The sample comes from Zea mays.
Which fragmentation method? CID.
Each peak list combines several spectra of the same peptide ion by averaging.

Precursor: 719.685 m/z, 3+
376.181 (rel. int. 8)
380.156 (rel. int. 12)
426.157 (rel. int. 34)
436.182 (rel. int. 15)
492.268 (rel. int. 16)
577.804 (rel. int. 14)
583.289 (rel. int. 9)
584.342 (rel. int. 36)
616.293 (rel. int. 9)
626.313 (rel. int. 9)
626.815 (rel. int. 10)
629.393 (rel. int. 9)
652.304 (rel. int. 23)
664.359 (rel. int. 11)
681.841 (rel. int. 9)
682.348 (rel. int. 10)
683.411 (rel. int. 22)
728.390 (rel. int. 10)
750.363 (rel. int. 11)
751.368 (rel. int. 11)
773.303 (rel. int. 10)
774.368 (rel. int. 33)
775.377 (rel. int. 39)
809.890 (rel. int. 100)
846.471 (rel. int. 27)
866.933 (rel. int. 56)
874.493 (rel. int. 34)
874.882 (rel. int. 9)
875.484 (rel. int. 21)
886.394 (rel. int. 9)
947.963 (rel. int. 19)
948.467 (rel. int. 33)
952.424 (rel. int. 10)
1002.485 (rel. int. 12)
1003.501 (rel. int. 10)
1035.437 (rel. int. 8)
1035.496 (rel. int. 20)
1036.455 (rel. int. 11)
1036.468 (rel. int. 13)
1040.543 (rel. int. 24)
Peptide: DFYIAGESYAGHYVPQLAR - 0.99
PTMs: none | Monoisotopic mass: 2156.0327 Da | Matched intensity: 44% | Backbone bonds with an ion: 9 of 18 | Residues the ladder does not order: D1-F2, G6-A10, P15-R19
Marked peaks:
  426.157 b3
  492.268 y8++
  584.342 y5
  683.411 y6
  774.368 y14++
  809.890 y15++
  846.471 y7
  947.963 y17++
  948.467 y17++ isotope
  1040.543 y9